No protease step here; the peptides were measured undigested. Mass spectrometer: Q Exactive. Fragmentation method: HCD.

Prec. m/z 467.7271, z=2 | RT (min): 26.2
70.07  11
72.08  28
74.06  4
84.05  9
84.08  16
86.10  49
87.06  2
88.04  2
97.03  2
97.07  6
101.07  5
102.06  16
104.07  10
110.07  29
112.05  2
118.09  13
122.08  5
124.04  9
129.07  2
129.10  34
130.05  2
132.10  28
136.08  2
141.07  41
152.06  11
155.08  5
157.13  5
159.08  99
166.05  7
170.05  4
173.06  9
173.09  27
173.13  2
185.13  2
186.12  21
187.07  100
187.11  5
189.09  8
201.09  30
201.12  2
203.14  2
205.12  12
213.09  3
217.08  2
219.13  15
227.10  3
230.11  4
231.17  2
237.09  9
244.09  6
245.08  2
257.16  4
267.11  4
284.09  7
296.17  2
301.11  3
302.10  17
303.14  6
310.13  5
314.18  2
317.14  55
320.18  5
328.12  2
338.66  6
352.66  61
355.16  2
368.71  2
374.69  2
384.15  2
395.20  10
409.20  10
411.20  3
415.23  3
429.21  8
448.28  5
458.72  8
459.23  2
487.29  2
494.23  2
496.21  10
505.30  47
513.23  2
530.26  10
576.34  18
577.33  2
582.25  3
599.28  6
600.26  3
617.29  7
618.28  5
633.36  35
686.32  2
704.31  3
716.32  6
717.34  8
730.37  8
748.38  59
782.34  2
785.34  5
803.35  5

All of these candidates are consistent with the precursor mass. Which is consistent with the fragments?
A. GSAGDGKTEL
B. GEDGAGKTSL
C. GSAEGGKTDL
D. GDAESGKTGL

Choice B, GEDGAGKTSL. Matched b and y ion counts: 2 for A, 13 for B, 2 for C and 4 for D.

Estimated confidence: 99%
Peak annotations:
| m/z | ion |
|---|---|
| 74.06 | immonium T |
| 84.05 | immonium E-H2O |
| 84.08 | immonium K-NH3 |
| 86.10 | immonium L/I |
| 88.04 | immonium D |
| 101.07 | internal GA-CO |
| 102.06 | immonium E |
| 129.07 | internal GA |
| 132.10 | y1 |
| 159.08 | a2 |
| 173.06 | internal DG |
| 186.12 | internal GK |
| 187.07 | b2 |
| 189.09 | internal TS |
| 201.12 | y2-H2O |
| 217.08 | internal ED-CO |
| 219.13 | y2 |
| 244.09 | internal DGA |
| 245.08 | internal ED |
| 257.16 | internal AGK |
| 284.09 | b3-H2O |
| 301.11 | internal DGAG |
| 302.10 | b3 |
| 314.18 | internal GAGK |
| 320.18 | y3 |
| 374.69 | y8++ |
| 448.28 | y4 |
| 458.72 | precursor-H2O++ |
| 487.29 | y5-H2O |
| 505.30 | y5 |
| 576.34 | y6 |
| 633.36 | y7 |
| 716.32 | b8 |
| 730.37 | y8-H2O |
| 748.38 | y8 |
| 785.34 | b9-H2O |
| 803.35 | b9 |